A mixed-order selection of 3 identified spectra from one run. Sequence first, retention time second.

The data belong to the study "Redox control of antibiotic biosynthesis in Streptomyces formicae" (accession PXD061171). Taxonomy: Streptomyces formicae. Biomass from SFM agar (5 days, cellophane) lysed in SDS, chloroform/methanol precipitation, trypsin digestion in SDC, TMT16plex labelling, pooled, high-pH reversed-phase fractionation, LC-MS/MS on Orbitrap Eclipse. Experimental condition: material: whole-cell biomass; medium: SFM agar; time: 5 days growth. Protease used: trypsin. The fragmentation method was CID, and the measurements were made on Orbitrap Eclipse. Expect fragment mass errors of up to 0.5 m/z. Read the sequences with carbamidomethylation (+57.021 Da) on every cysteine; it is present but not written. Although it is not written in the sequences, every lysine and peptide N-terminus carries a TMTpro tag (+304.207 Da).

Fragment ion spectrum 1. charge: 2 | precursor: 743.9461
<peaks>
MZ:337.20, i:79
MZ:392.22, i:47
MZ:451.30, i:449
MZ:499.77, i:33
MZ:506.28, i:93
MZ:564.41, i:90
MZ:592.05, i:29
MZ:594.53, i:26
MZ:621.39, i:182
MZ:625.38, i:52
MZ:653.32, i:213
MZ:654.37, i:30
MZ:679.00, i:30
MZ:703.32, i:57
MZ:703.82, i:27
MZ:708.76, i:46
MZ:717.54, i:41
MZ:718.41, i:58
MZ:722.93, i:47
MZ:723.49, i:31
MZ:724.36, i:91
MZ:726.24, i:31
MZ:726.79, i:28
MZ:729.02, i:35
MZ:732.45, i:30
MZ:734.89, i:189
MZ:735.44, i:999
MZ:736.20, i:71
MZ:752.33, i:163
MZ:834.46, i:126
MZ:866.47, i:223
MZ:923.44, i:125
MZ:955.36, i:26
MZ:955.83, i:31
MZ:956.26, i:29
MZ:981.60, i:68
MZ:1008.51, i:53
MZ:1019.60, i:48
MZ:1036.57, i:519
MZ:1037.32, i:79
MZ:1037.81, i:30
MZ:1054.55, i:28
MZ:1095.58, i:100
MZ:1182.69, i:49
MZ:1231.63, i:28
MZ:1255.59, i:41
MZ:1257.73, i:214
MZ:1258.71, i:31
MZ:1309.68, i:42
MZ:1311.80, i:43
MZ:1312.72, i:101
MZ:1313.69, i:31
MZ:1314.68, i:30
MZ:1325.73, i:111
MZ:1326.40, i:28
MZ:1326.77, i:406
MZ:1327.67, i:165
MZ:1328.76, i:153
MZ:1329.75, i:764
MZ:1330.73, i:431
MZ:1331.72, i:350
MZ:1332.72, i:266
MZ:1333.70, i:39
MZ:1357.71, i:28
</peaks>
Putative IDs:
- SNFVNGIK - 0.99
Marked peaks: 451.30: y1, 564.41: y2, 621.39: y3, 735.44: y4, 834.46: y5, 981.60: y6, 1095.58: y7, 392.22: b1, 506.28: b2, 653.32: b3, 752.33: b4, 866.47: b5, 923.44: b6, 1036.57: b7, 718.41: y4-NH3, 1019.60: b7-NH3, 625.38: a3, 724.36: a4, 1008.51: a7, 734.89: parent-H2O++, 654.37: b3 isotope
Retention time: 65.2 min

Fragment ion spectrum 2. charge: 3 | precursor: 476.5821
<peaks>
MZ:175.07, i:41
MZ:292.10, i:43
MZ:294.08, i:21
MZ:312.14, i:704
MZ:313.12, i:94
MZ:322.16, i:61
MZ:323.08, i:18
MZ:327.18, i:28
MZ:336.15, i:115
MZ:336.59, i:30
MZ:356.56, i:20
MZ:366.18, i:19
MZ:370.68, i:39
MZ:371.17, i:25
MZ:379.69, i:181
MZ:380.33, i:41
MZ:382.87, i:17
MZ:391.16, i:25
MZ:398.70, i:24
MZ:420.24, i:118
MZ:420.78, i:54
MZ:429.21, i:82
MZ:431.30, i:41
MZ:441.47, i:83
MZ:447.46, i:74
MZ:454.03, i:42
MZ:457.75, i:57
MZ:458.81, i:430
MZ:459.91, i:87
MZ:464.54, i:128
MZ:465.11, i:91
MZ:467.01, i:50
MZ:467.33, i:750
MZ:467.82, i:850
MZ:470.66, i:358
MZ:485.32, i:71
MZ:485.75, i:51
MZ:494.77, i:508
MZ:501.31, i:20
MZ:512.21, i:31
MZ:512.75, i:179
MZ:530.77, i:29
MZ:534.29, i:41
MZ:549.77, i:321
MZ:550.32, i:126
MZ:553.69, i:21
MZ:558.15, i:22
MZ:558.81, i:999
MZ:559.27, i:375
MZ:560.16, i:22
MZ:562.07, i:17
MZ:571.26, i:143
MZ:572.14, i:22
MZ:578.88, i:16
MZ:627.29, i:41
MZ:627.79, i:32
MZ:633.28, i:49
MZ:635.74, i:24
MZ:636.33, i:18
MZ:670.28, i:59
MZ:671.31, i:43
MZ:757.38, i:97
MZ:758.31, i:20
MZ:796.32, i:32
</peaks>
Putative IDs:
- AASHSVGSDHR - 0.99
Marked peaks: 175.07: y1, 312.14: y2, 571.26: y5, 670.28: y6, 757.38: y7, 534.29: b3, 457.75: b7++, 501.31: b8++, 558.81: b9++, 627.29: b10++, 420.24: b6-H2O++, 549.77: b9-H2O++, 336.15: y6++ or b4++, 429.21: b6++ or b2-H2O, 470.66: parent-H2O+++, 572.14: y5 isotope
Retention time: 21.7 min

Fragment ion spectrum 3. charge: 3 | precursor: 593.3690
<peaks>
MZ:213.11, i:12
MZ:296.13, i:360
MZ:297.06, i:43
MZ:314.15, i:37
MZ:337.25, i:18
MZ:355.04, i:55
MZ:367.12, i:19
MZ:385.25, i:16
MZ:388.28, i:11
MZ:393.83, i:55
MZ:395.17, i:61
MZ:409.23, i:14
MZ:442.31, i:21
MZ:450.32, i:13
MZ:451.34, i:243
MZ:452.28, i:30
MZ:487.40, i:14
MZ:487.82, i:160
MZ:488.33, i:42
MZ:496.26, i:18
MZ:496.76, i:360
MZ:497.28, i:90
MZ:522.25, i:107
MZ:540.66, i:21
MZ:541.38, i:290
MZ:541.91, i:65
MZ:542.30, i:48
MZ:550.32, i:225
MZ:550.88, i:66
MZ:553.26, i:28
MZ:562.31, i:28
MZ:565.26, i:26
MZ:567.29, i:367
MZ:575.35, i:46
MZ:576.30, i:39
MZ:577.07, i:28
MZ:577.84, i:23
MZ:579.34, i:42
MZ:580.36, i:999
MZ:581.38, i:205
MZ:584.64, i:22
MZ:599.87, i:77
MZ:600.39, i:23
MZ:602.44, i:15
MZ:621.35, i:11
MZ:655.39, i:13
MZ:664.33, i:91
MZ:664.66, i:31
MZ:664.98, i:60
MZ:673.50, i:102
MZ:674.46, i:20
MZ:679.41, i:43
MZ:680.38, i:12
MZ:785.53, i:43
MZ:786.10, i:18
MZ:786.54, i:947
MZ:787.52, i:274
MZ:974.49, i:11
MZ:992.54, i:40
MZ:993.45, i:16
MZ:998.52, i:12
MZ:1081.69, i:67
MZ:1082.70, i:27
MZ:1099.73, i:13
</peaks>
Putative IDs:
- IALALPDTVEK - 0.99
Marked peaks: 451.34: y1, 580.36: y2, 679.41: y3, 992.54: y6, 496.76: y6++, 553.26: y7++, 673.50: b4, 786.54: b5, 393.83: b5++, 442.31: b6++, 550.32: b8++, 599.87: b9++, 664.33: b10++, 562.31: y2-H2O, 487.82: y6-H2O++, 1081.69: b8-H2O, 541.38: b8-H2O++, 452.28: y1 isotope, 581.38: y2 isotope, 674.46: b4 isotope, 680.38: y3 isotope, 787.52: b5 isotope, 993.45: y6 isotope, 1082.70: b8-H2O isotope
Retention time: 86.1 min